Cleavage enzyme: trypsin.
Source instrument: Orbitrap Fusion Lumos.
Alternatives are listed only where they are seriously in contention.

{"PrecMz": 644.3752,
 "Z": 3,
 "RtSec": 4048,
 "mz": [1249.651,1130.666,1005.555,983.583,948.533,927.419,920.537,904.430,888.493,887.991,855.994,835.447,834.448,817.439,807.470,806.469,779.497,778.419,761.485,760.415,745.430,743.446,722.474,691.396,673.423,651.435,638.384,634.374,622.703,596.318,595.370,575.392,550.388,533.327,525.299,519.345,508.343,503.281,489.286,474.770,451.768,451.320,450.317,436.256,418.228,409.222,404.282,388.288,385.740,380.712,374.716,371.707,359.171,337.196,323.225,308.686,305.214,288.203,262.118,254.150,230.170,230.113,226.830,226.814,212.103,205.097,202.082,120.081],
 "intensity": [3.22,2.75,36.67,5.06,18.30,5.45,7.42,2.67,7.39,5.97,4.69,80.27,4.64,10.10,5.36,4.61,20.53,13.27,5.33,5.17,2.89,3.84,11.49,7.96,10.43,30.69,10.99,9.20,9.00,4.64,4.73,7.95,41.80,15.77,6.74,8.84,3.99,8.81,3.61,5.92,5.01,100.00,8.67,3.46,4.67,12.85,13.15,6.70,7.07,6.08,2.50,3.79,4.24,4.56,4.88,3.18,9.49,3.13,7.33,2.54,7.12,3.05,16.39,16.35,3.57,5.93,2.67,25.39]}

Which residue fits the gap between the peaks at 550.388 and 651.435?
A gap of 101.047 fits threonine (T), residue mass 101.048.

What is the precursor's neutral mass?
Mass (neutral) 1930.104 Da, computed as (m/z − 1.00728) × 3.

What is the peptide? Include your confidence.
(tmtpro)-VETGSGIGFGATVK(tmtpro), confident

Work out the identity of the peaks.
F immonium: 120.081
int(GSG): 202.082
int(GF): 205.097
int(GAT-H2O): 212.103
int(GAT): 230.113
int(GFG): 262.118
cleaved tag: 305.214
b1: 404.282
y1: 451.320
b2: 533.327
y2: 550.388
b3: 634.374
y3: 651.435
b4: 691.396
y4: 722.474
b5-H2O: 760.415
y5-H2O: 761.485
y5: 779.497
b6-H2O: 817.439
b6: 835.447
a7: 920.537
b7: 948.533
y7: 983.583
b8: 1005.555

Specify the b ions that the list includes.
b1, b2, b3, b4, b6, b7 and b8.